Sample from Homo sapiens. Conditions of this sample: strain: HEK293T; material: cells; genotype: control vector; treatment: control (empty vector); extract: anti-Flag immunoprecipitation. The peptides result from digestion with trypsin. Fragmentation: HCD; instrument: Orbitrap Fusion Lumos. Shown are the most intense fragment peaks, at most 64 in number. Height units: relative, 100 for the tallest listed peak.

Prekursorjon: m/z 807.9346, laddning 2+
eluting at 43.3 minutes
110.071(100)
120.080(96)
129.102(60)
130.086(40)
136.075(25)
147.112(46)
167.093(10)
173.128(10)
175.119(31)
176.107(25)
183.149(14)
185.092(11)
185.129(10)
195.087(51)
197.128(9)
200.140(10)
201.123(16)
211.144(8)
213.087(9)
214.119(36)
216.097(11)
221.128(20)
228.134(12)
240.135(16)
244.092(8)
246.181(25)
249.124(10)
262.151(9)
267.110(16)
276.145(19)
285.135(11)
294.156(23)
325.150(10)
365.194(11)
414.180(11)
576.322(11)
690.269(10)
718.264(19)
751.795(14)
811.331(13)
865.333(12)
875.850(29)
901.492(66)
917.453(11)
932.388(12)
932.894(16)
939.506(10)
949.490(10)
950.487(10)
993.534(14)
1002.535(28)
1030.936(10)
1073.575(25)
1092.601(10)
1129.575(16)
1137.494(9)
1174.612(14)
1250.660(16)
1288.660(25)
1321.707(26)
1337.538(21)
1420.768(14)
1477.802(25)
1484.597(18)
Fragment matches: y1 175.12 | y8 901.49 | y9 1002.54 | y10 1073.58 | y11 1174.61 | y12 1288.66 | b2 214.12
Sequence: VNINTATPAQLMSVR
Certainty: 0.99
Modifications: none
Theoretical neutral mass: 1613.8559 Da
Share of listed intensity explained: 17%
Bonds covered: 7 of 14
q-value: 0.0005
Neutral mass: 1613.855 Da